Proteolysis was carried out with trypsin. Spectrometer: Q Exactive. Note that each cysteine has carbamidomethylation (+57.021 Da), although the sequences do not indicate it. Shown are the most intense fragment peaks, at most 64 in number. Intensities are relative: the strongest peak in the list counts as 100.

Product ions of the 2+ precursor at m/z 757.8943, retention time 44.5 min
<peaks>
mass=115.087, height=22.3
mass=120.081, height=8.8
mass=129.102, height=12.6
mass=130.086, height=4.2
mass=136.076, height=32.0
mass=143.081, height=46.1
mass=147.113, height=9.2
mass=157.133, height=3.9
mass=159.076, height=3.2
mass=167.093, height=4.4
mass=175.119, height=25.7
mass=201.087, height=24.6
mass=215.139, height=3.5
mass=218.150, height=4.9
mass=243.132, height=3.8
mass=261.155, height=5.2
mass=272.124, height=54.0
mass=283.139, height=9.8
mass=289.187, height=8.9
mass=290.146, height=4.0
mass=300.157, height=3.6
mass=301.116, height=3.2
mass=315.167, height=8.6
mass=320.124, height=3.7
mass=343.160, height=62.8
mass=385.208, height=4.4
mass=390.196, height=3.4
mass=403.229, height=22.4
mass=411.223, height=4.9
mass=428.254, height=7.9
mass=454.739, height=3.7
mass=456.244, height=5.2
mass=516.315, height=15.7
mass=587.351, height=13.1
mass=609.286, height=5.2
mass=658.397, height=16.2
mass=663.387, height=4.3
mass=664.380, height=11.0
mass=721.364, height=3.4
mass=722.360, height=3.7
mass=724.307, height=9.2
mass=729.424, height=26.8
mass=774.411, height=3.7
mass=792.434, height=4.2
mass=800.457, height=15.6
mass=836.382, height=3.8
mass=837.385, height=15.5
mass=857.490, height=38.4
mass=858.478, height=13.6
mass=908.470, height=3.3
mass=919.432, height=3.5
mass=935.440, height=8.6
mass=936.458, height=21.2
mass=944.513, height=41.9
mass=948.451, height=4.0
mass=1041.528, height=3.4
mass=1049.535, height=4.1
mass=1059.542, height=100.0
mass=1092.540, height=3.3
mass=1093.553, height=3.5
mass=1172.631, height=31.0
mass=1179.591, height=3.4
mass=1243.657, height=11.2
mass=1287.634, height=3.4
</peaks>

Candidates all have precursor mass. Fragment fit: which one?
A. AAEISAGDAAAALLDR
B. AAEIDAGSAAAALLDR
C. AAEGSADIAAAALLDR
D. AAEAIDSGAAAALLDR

Best fit: D

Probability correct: 99%
Ions assigned: 115.09 = a2+, 143.08 = b2+, 175.12 = y1+, 201.09 = int. AE, 272.12 = b3+, 290.15 = y2+, 300.16 = int. AID, 315.17 = a4+, 343.16 = b4+, 385.21 = int. AEAI, 403.23 = y3+, 456.24 = b5+, 516.32 = y4+, 587.35 = y5+, 729.42 = y7+, 800.46 = y8+, 857.49 = y9+, 944.51 = y10+, 1041.53 = y11-H2O+, 1059.54 = y11+, 1172.63 = y12+, 1243.66 = y13+